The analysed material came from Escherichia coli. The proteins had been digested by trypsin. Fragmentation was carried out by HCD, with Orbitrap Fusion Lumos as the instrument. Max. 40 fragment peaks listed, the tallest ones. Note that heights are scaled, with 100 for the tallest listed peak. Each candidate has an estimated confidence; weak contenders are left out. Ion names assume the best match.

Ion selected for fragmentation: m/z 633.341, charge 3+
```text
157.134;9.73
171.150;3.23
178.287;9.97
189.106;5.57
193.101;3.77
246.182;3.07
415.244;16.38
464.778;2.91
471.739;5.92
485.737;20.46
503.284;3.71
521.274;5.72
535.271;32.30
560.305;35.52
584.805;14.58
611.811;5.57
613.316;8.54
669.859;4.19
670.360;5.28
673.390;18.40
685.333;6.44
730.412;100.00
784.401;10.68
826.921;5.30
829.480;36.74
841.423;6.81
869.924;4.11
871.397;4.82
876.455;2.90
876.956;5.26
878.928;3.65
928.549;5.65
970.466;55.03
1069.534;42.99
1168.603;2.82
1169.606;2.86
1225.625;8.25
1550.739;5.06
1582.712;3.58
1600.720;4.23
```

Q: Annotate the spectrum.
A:
ion	m/z
y(2)	246.182
y(4)	503.284
y(5)	560.305
y(6)	673.390
y(7)	730.412
y(8)	829.480
y(8)^2+	415.244
y(9)	928.549
y(9)^2+	464.778
b(6)	685.333
b(7)	784.401
b(8)	841.423
b(9)	970.466
b(9)^2+	485.737
b(10)	1069.534
b(10)^2+	535.271
b(11)	1168.603
b(11)^2+	584.805
b(12)	1225.625
b(12)^2+	613.316
b(13)^2+	669.859
b(16)^2+	826.921
b(17)^2+	876.455
a(2)	171.150
b(13)^2+ M+1	670.360
b(17)^2+ M+1	876.956
b(11) M+1	1169.606

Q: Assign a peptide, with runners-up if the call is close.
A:
  VVGHEYVGEVVGIGQEVK - 0.99

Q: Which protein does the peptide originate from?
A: L-threonine 3-dehydrogenase (tdh, Q8XEJ1), residues 60 to 77.

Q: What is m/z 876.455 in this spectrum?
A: The ion b(17)^2+ accounts for m/z 876.455: the first 17 residues (VVGHEYVGEVVGIGQEV), charge 2+.

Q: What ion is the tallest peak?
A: Ion y(7) is the peak at m/z 730.412: the last 7 residues (GIGQEVK), charge 1+.